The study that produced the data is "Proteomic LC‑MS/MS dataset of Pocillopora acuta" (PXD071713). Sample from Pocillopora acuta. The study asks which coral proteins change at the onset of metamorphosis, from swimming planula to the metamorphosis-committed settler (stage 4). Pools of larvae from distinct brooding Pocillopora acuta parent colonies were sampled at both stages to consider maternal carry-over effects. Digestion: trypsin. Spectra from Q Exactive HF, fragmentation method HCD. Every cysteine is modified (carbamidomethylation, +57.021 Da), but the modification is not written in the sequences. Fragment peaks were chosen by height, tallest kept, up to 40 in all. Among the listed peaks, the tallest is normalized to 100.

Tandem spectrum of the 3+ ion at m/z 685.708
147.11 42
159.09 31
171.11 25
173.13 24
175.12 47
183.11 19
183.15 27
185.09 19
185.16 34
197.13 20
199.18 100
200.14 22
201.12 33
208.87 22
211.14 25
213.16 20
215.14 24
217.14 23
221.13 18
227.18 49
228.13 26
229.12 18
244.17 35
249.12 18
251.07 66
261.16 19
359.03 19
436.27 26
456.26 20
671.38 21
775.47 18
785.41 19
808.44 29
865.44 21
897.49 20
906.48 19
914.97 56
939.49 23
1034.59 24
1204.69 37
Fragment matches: 175.12 = y1 +R | 775.47 = y6 | 1034.59 = y8 +QM | 1204.69 = y10 +GI | 671.38 = y11 2+ +H | 865.44 = y15 2+ | 914.97 = y16 2+ +V | 227.18 = b2 +LI | 199.18 = a2
Proposed peptide: LIVDGTDHGIQMFLVQLR
Posterior probability: 90%
Mods: none
Neutral mass: 2054.102 Da